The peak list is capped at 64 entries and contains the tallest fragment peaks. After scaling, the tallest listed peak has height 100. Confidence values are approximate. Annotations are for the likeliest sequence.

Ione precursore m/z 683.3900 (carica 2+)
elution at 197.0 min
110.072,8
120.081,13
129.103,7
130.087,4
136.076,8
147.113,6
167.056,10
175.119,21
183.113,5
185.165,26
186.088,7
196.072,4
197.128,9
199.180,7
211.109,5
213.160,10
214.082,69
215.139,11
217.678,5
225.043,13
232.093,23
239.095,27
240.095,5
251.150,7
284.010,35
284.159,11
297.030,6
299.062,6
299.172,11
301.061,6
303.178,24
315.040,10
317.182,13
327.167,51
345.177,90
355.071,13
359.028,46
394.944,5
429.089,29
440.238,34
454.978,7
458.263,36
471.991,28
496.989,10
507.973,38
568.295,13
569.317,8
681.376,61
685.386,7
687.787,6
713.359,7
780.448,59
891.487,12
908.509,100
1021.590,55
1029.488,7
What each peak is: 175.119 -> y(1), 303.178 -> y(2), 440.238 -> y(3), 568.295 -> y(4), 681.376 -> y(5), 780.448 -> y(6), 908.509 -> y(7), 1021.590 -> y(8), 232.093 -> b(2), 345.177 -> b(3), 458.263 -> b(4), 685.386 -> b(6), 891.487 -> y(7)-NH3, 214.082 -> b(2)-H2O, 327.167 -> b(3)-H2O, 317.182 -> a(3), 185.165 -> internal VL-CO, 197.128 -> internal TL-H2O, 213.160 -> internal VL, 215.139 -> internal TL, 110.072 -> H immonium
Ranking:
#1 (+43.01)-STLLQVLQHQR (prob. 0.90)
Modifications: carbamylation on the N-terminus
Elemental formula: C58H100N20O18
Bond coverage: 9 of 10
Protein: Tetratricopeptide repeat protein 4 (TTC4, O95801)
Residues: 344-354
Order not fixed by the main ion series: S1-T2

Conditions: The sample originates from Homo sapiens. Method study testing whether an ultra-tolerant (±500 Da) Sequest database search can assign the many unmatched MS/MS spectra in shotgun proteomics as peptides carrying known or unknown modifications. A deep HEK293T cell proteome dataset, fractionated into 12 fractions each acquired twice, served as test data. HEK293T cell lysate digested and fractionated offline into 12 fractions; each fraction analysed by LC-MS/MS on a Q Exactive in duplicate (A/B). Conditions of this sample: strain: HEK293T; material: cells; method: Q Exactive, data-dependent MS/MS. Protease used: trypsin. Ions fragmented via HCD.